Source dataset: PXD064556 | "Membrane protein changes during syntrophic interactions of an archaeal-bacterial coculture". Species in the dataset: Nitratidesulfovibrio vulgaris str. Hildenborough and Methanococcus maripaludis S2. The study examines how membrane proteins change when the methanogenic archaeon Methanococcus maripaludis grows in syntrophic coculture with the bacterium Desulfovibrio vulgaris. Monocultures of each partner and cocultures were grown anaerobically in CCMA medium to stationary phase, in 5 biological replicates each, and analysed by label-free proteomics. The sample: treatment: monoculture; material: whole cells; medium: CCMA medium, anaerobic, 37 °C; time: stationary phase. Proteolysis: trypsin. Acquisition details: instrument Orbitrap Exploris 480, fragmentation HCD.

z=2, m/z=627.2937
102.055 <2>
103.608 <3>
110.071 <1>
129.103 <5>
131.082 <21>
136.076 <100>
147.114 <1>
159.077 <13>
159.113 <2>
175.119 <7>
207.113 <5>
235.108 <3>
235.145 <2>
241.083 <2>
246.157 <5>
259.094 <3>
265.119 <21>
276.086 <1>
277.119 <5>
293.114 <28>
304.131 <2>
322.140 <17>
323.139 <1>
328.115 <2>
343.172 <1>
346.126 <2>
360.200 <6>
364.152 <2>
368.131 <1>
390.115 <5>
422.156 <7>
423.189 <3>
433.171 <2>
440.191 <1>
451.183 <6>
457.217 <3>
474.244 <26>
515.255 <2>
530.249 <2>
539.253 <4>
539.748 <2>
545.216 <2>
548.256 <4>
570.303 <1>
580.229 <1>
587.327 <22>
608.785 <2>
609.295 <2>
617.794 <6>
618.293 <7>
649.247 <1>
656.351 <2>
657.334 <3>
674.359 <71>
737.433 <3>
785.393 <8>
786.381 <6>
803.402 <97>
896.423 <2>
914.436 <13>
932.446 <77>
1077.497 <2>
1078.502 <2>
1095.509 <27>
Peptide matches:
  SAYEESLNNAR (more likely than not)
  SAYEESINNAR (less likely)
The sequence fits with Ile and with Leu.
Interpreted peaks for the first candidate: E immonium at 102.055, a2 at 131.082, Y immonium at 136.076, b2 at 159.077, y1 at 175.119, internal-AY-CO at 207.113, internal-AY at 235.108, internal-EE-H2O at 241.083, y2 at 246.157, internal-EE at 259.094, internal-YE-CO at 265.119, internal-YE at 293.114, b3-H2O at 304.131, b3 at 322.140, internal-EES-H2O at 328.115, y3-NH3 at 343.172, internal-EES at 346.126, y3 at 360.200, internal-AYE at 364.152, internal-YEE at 422.156, a4 at 423.189, b4-H2O at 433.171, b4 at 451.183, y4-NH3 at 457.217, y4 at 474.244, y9-H2O++ at 539.253, y9-NH3++ at 539.748, y9++ at 548.256, y5-NH3 at 570.303, b5 at 580.229, y5 at 587.327, p-H2O++ at 618.293, b6-H2O at 649.247, y6-H2O at 656.351, y6-NH3 at 657.334, y6 at 674.359, y7-H2O at 785.393, y7-NH3 at 786.381, y7 at 803.402, y8-H2O at 914.436, y8 at 932.446, y9-H2O at 1077.497, y9-H2O isotope at 1078.502, y9 at 1095.509